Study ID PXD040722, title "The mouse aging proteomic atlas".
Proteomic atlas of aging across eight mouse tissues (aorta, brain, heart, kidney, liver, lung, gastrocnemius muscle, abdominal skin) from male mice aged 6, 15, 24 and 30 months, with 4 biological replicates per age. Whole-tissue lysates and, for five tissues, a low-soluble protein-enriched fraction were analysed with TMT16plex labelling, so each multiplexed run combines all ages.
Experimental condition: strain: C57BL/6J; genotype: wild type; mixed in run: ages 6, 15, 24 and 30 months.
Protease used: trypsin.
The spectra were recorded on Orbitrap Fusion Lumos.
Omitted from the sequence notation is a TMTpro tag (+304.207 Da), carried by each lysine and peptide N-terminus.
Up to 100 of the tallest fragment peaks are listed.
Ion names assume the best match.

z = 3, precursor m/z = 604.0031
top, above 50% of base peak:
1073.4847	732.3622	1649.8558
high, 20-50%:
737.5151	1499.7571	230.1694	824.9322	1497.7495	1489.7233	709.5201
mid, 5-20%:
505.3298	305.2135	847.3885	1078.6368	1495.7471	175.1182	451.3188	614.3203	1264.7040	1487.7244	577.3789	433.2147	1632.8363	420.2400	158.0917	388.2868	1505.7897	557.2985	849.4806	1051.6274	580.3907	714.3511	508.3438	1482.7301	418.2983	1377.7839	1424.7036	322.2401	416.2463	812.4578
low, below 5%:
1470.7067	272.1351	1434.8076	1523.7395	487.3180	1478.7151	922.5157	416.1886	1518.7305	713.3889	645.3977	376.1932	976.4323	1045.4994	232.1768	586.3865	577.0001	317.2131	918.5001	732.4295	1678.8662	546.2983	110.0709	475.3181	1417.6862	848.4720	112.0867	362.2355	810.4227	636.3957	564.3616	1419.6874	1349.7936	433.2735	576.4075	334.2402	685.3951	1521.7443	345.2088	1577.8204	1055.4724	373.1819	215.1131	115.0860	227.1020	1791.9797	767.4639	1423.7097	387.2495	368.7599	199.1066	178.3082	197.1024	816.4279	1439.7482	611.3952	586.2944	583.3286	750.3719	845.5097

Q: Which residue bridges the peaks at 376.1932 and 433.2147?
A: The separation is 57.0215, consistent with glycine (G) at residue mass 57.0215.

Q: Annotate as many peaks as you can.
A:
y1 +R 175.12
y4 +SGG 376.19
y5 +G 433.21
y6 +I 546.30
y8 +EG 732.36
y9 +D 847.39
y10 +E 976.43
y11 +P 1073.48
b1 +K 737.52
b4 +PED 1078.64
b6 +EG 1264.70
b7 +I 1377.78
b8 +G 1434.81
y1-NH3 158.09
y2-NH3 215.11
y3-NH3 272.14
y5-NH3 416.19
y7-NH3 586.29
y8-H2O 714.35
y11-H2O 1055.47
a1 709.52
a7 1349.79
imm(R-NH3) 112.09
cleaved tag 305.21

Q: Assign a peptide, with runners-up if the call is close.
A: {"KPEDEGIGSGGR": "99%"}

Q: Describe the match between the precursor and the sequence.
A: The expected m/z is 604.0032, making the error -0.2 ppm.